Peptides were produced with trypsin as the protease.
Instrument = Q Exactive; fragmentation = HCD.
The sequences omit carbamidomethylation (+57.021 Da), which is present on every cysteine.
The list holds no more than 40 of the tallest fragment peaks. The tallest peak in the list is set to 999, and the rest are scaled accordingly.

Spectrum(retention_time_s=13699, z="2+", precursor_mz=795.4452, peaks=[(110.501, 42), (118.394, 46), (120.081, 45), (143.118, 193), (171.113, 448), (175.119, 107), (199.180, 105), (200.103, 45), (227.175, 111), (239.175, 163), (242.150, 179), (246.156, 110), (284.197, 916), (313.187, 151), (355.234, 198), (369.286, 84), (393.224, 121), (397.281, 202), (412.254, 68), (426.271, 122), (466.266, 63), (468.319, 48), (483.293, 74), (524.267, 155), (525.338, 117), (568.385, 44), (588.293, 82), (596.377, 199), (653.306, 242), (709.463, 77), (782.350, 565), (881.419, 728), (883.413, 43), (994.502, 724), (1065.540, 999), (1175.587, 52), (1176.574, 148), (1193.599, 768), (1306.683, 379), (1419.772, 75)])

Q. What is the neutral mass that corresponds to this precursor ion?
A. 1588.876 Da, found by subtracting 1.00728 from the m/z and multiplying the difference by 2.

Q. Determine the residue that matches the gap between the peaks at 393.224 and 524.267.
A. The distance between the peaks is 131.043, which fits the residue mass of methionine (M), 131.040.

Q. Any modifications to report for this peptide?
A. No modification to report.

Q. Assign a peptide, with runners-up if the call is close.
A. AVILQALVEEMFAR (0.90)

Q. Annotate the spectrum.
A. 1065.540 = y9 | 284.197 = b3 | 1193.599 = y10 | 881.419 = y7 | 994.502 = y8 | 782.350 = y6 | 171.113 = b2 | 1306.683 = y11 | 653.306 = y5 | 397.281 = b4 | 596.377 = b6 | 355.234 = internal-ILQ | 143.118 = a2 | 242.150 = internal-LQ | 524.267 = y4 | 313.187 = internal-LQA | 1176.574 = y10-NH3 | 426.271 = internal-ILQA | 393.224 = y3 | 525.338 = b5 | 227.175 = internal-IL | 246.156 = y2 | 175.119 = y1 | 199.180 = internal-IL-CO | 369.286 = a4 | 588.293 = y10-H2O^2 | 709.463 = b7 | 1419.772 = y12 | 412.254 = internal-QALV | 1175.587 = y10-H2O | 120.081 = imm. F | 200.103 = internal-QA | 568.385 = a6

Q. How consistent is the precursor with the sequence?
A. Theoretical m/z = 795.4396, thus error = +7.0 ppm.

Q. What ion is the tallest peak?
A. m/z 1065.540 is due to y9, that is, the last 9 residues (ALVEEMFAR), charge 1+.

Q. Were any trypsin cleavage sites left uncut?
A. No missed sites.

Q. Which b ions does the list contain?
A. b2, b3, b4, b5, b6 and b7.